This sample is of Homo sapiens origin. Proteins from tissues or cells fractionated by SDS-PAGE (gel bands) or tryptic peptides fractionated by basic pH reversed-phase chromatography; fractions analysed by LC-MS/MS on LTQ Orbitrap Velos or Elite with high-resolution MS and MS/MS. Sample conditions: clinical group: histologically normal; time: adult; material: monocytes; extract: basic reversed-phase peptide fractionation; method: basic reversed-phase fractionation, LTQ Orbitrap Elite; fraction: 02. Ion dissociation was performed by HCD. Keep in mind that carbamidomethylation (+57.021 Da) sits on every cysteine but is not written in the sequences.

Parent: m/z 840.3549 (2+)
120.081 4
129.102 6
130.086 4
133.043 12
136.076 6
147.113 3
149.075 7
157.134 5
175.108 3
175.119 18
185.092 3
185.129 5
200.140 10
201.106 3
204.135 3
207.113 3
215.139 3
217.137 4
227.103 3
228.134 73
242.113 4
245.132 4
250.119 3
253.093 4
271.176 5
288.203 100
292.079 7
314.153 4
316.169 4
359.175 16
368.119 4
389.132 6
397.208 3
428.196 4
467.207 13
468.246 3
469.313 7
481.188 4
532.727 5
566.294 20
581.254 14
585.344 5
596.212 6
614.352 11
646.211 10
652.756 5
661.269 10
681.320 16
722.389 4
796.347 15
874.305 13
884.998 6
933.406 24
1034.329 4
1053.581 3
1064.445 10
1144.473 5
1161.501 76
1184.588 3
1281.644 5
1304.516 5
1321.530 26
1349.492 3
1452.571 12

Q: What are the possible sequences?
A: [+43.0058]-ALMCPMHDDYDLR, 99%

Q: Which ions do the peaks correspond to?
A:
- immonium C(cam), 133.04
- immonium Y, 136.08
- y1, 175.12
- a2, 200.14
- int(LM-CO), 217.14
- b2, 228.13
- int(LM), 245.13
- int(HD), 253.09
- y2-NH3, 271.18
- y2, 288.20
- int(MC), 292.08
- b3, 359.18
- int(HDD), 368.12
- int(MCP), 389.13
- y7(2+), 467.21
- int(PMHD), 481.19
- y8(2+), 532.73
- y4, 566.29
- y9(2+), 581.25
- int(PMHDD), 596.21
- y10-NH3(2+), 652.76
- y10(2+), 661.27
- y5, 681.32
- y6, 796.35
- y7, 933.41
- y8, 1064.45
- y9-NH3, 1144.47
- y9, 1161.50
- y10, 1321.53
- y11, 1452.57

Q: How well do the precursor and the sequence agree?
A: By calculation the m/z is 840.3524, which means an error of +3.0 ppm.

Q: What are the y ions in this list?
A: y1, y2, y4, y5, y6, y7, y8, y9, y10 and y11.

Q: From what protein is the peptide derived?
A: DnaJ homolog subfamily C member 13 (DNAJC13, O75165), residues 480 to 492.

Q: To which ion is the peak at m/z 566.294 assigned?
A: m/z 566.294 = y4; the last 4 residues (YDLR), charge 1+.